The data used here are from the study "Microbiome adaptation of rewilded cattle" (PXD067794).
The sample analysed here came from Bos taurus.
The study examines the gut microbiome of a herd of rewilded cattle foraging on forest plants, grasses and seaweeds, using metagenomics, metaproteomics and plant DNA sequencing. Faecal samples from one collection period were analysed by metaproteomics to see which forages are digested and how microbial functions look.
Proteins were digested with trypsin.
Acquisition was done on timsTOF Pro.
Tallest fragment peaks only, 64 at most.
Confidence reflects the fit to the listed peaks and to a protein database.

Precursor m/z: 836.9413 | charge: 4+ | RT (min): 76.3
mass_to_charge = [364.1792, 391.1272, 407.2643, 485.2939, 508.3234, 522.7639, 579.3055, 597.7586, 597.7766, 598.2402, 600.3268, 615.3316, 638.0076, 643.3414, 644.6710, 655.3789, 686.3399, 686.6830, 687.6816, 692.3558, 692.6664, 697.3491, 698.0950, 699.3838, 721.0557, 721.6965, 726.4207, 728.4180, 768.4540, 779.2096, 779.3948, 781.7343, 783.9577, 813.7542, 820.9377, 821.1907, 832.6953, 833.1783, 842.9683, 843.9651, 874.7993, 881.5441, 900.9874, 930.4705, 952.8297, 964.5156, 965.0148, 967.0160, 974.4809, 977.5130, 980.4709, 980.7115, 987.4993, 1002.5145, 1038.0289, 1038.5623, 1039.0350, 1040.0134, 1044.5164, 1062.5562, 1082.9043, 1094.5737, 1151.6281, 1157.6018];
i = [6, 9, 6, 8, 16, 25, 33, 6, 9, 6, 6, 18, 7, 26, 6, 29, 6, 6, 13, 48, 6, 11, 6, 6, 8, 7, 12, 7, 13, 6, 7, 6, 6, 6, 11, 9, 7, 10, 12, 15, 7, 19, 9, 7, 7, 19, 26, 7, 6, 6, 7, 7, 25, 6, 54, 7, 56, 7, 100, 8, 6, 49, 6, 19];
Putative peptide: VADKIQLISNM(+31.99)LDKVNEMIIGGGM(+15.99)AFTFLK [25%] or VADKIQLISNMLDKVNEM(+31.99)IIGGGM(+15.99)AFTFLK [10%]
Ion assignments, taking the likeliest candidate:
  1044.5164 y10
  1038.0289 b18++
  1094.5737 b19++
  692.3558 b18+++
  579.3055 y11++
  655.3789 b6
  522.7639 y10++
  987.4993 y9
  881.5441 b8
  1157.6018 y11
  768.4540 b7
  726.4207 y6
  820.9377 precursor-CH4SO++++
  821.1907 precursor-CH4SO++++ 13C
  930.4705 y8
  407.2643 y3